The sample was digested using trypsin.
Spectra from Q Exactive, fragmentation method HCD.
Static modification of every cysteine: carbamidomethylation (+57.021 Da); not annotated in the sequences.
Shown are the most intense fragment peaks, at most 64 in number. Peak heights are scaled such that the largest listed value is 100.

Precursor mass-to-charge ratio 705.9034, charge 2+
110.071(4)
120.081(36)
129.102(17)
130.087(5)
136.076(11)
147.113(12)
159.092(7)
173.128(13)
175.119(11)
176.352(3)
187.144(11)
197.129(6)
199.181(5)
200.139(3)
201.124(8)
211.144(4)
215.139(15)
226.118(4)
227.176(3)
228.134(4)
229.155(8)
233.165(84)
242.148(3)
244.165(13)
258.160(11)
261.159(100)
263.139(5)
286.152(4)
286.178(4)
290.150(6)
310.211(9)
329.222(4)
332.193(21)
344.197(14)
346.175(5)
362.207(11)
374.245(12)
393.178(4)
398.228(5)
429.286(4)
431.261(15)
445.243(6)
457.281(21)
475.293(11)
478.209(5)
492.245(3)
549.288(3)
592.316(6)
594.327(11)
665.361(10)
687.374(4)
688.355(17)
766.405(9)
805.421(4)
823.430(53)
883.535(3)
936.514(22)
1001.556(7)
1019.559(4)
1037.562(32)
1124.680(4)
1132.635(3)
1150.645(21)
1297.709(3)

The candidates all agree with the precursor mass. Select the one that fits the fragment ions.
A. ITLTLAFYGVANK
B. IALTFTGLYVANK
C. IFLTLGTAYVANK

C, IFLTLGTAYVANK. Count the b and y ions that match: 7 for A, 7 for B and 14 for C.

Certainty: firm
Annotated peaks:
| m/z | ion |
|---|---|
| 120.081 | imm. F |
| 129.102 | y1-H2O |
| 130.087 | y1-NH3 |
| 136.076 | imm. Y |
| 147.113 | y1 |
| 187.144 | int LT-CO |
| 197.129 | int LT-H2O |
| 215.139 | int LT |
| 233.165 | a2 |
| 261.159 | b2 |
| 263.139 | int YV |
| 332.193 | y3 |
| 344.197 | int FLT-H2O |
| 362.207 | int FLT |
| 374.245 | b3 |
| 393.178 | int GTAY |
| 431.261 | y4 |
| 457.281 | b4-H2O |
| 475.293 | b4 |
| 594.327 | y5 |
| 665.361 | y6 |
| 766.405 | y7 |
| 805.421 | y8-H2O |
| 823.430 | y8 |
| 936.514 | y9 |
| 1019.559 | y10-H2O |
| 1037.562 | y10 |
| 1132.635 | b11-H2O |
| 1150.645 | b11 |
| 1297.709 | y12 |